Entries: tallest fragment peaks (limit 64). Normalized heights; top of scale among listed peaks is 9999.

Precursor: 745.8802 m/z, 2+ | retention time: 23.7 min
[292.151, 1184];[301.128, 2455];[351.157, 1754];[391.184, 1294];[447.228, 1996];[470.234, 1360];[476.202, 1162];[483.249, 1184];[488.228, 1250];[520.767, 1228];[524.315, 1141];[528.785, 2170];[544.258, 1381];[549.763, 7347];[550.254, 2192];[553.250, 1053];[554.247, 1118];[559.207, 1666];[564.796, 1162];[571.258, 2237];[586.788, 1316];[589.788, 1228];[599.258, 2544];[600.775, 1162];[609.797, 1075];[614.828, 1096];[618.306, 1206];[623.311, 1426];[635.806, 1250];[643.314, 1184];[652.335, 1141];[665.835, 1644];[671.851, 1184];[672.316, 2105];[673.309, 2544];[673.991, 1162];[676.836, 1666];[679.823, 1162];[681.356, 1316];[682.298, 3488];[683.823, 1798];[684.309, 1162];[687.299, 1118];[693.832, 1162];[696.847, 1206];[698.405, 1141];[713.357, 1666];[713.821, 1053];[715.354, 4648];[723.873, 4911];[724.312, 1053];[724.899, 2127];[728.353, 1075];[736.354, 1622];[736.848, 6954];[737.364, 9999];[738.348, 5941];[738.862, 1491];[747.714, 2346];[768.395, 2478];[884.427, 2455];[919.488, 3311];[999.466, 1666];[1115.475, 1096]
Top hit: TRPDNALTNDFVK
Match confidence: about even
Other possibilities: FNTAHPAVNISYR isolated at M+1, less likely
Different peptides fit this precursor.
Observed mass: 1489.746 Da
Peaks accounted for (top candidate): 470.234 -> b_4+, 483.249 -> b_9-H2O++, 549.763 -> b_10++, 737.364 -> prec-NH3++, 768.395 -> b_7+

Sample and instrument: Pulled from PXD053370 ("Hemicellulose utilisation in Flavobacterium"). In terms of species, the sample is from Flavobacterium sp. F52. The protease used was trypsin. Instrument | Orbitrap Fusion.